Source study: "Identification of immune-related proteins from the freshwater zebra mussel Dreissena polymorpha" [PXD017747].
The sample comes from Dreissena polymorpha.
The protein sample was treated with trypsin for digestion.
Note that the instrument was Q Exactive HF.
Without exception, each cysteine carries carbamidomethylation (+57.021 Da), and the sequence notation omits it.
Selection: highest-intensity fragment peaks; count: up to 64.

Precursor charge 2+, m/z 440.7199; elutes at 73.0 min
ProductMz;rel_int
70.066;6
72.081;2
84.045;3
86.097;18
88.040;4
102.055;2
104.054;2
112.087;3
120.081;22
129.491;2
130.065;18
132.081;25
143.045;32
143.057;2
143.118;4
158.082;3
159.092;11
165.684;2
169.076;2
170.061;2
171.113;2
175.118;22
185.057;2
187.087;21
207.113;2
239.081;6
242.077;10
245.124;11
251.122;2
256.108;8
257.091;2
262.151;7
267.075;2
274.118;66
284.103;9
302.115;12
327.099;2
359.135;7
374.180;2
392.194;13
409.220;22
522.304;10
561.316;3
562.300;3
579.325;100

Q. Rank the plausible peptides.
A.
1. DWGIFSR, very high

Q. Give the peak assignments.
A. 175.118 y1; 262.151 y2; 409.220 y3; 522.304 y4; 579.325 y5; 302.115 b2; 359.135 b3; 245.124 y2-NH3; 392.194 y3-NH3; 561.316 y5-H2O; 562.300 y5-NH3; 284.103 b2-H2O; 88.040 a1; 274.118 a2; 143.118 internal-GI-CO; 171.113 internal-GI; 86.097 L/I immonium; 112.087 R-NH3 immonium; 120.081 F immonium; 159.092 W immonium

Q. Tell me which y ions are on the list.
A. y1, y2, y3, y4 and y5.

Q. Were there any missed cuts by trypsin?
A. No, none.